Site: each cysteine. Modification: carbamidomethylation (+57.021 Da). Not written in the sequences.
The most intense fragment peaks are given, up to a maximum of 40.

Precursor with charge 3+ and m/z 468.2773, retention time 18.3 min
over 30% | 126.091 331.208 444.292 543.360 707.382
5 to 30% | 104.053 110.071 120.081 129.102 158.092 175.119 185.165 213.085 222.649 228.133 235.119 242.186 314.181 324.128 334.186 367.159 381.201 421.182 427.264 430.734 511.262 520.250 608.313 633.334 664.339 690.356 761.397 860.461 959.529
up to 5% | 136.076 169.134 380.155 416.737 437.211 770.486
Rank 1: VPHGEIGK[Acetyl]VIGVR - almost certain
Monoisotopic mass: 1401.8092 Da | Explained intensity: 75% | Bonds covered: 8 of 12 | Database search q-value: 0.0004 | From protein: DNA-directed RNA polymerase subunit beta (rpoB, Q9L0L0) | Residues: 825-837 | Order not fixed by the main ion series: V1-H3, G4-E5, G11-V12
Fragment annotation:
110.071	immonium H
126.091	immonium K(ac)-NH3
158.092	y1-NH3
169.134	a2
175.119	y1
222.649	y4 2+
228.133	GK[Acetyl] internal
235.119	PH internal
314.181	y3-NH3
324.128	HGE internal
331.208	y3
334.186	b3
421.182	PHGE internal
427.264	y4-NH3
430.734	b8 2+
437.211	HGEI internal
444.292	y4
520.250	b5
543.360	y5
633.334	b6
690.356	b7
770.486	y7
860.461	b8
959.529	b9

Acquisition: Taxon: Streptomyces coelicolor. The sample: strain: M145; material: mycelium cells; medium: TSB with 50 mM glucose; time: log phase, 2 days. Digestion was done with trypsin. Spectra were acquired by HCD fragmentation; the instrument was Q Exactive HF-X.